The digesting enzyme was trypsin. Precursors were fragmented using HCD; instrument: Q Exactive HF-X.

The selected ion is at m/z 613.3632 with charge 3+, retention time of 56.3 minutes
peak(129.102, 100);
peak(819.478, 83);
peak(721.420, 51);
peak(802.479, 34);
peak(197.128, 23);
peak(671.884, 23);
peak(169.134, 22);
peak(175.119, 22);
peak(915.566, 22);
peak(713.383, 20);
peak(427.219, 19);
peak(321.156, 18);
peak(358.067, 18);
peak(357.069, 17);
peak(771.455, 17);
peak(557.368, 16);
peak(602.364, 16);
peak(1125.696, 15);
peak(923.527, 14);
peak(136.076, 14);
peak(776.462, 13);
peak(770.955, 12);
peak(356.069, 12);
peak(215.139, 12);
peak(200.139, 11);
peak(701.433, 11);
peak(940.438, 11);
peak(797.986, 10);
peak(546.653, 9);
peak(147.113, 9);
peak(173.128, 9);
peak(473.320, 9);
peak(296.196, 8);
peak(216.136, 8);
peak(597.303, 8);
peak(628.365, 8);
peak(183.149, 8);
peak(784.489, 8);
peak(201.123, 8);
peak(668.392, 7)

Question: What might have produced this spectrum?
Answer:
1. ASKPTLDPIITVEGLRK	confident, 99%

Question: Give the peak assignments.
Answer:
  129.102 y1-H2O
  802.479 y7
  915.566 y8
  713.383 b7
  427.219 int PTLD
  602.364 y5
  1125.696 y10
  923.527 b9
  776.462 y14++
  200.139 y3-NH3++
  701.433 y6
  147.113 y1
  473.320 y4

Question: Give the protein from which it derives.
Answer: Cysteine-rich protein 2-binding protein (Kat14, Q8CID0), residues 228 to 244.